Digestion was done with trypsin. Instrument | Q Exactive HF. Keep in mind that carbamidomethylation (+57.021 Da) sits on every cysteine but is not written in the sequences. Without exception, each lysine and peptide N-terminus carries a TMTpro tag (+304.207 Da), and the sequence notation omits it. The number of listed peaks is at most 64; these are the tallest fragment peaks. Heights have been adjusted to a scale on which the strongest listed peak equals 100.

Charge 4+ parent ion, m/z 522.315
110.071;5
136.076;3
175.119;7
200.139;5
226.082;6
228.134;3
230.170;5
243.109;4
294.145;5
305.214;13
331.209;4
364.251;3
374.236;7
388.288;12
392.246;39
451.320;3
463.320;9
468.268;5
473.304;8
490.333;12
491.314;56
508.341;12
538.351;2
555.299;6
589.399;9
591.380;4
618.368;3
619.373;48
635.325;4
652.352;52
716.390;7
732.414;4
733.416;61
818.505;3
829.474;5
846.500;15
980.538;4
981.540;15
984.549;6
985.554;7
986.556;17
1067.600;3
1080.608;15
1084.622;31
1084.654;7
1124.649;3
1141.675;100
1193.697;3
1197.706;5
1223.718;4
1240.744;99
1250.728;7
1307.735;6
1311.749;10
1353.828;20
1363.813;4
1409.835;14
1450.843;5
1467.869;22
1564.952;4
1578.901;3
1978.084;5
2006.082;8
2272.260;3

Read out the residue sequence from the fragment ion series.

The 4+ precursor ion, m/z 522.315, has neutral mass 2085.231 Da.

y series from the C-terminal end, starting value H2O + H+ (19.018):
y1 175.119: +156.101 = R
y? 331.209: +156.090 = maybe R, or G + V; order not shown
y? 468.268: +137.059 = H
y? 555.299: +87.031 = S
y? 652.352: +97.053 = P
y? 1084.654: +432.302 = K(+304.21)
y? 1141.675: +57.021 = G
y? 1240.744: +99.069 = V
y? 1353.828: +113.084 = L/I
y? 1467.869: +114.041 = N
From the final y ion to the full peptide (MH+): 618.37 = a stretch of undetermined residues

Reading the b ions from the N-terminus, with a proton (1.007) as the start:
b1 392.246: +391.239 = S with the terminal +304.21
b2 491.314: +99.068 = V
b3 619.373: +128.059 = Q
b4 733.416: +114.043 = N
b5 846.500: +113.084 = L/I

Sequence with mass gaps: SVQNLVGKPSH<gap 156.090>R. Leu and Ile weigh the same, so both are written L.

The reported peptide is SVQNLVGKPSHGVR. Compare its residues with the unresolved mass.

156.090 = GV (calculated 156.090)
The peptide's calculated mass is 2085.230 Da.

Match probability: 0.99
Assigned peaks: imm. H 110.07 | y1 175.12 | int VQ-CO 200.14 | int VQ 228.13 | int QN 243.11 | intact tag 305.21 | y3 331.21 | a1 364.25 | b1 392.25 | a2 463.32 | y4 468.27 | b2-H2O 473.30 | int GK 490.33 | b2 491.31 | y5 555.30 | int VGK 589.40 | a3 591.38 | b3 619.37 | y6-NH3 635.33 | y6 652.35 | b4-NH3 716.39 | b4 733.42 | a5 818.51 | b5-NH3 829.47 | b5 846.50 | y7 1084.65 | y8-NH3 1124.65 | y8 1141.68 | y9-NH3 1223.72 | y9 1240.74 | y10 1353.83 | y11-NH3 1450.84 | y11 1467.87 | y12-NH3 1578.90